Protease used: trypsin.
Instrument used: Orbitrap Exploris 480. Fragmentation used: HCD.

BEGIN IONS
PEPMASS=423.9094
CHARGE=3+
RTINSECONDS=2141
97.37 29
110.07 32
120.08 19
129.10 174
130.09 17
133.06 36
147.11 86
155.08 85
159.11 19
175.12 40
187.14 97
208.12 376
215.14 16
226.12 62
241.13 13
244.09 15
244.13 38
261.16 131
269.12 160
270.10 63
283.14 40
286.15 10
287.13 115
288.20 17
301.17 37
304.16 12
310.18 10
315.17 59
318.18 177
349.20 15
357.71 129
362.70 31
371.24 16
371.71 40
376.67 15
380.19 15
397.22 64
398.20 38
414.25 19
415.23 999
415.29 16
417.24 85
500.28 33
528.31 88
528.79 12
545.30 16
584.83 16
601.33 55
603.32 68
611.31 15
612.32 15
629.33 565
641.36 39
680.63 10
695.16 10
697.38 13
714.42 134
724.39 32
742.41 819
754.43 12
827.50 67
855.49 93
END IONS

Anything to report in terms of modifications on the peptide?
No modification to report.

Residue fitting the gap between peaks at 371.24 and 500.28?
That is a gap of 129.04, so it matches glutamate (E) (residue mass 129.04).

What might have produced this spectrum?
  TLREELLPGNK - very high

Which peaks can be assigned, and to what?
y4: 415.23
b6: 742.41
b5: 629.33
y4 2+: 208.12
y3: 318.18
y1-H2O: 129.10
PGN internal: 269.12
a6: 714.42
y2: 261.16
a2: 187.14
b7: 855.49
y1: 147.11
PG internal: 155.08
a7: 827.50
y4-H2O: 397.22
b5 2+: 315.17
a5: 601.33
b6 2+: 371.71
y4-NH3: 398.20
y2-NH3: 244.13
b4: 500.28
b6-H2O: 724.39
b6-H2O 2+: 362.70
y1-NH3: 130.09
y10 2+: 584.83
b3: 371.24
b2: 215.14
b5-H2O: 611.31
RE internal: 286.15

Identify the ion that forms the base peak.
What appears at m/z 415.23 is y4, namely the last 4 residues (PGNK), charge 1+.

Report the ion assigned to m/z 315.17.
The signal at m/z 315.17 corresponds to b5 2+, namely the first 5 residues (TLREE), charge 2+.

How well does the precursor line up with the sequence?
That is an error of -1.9 ppm, since the calculated m/z is 423.9102.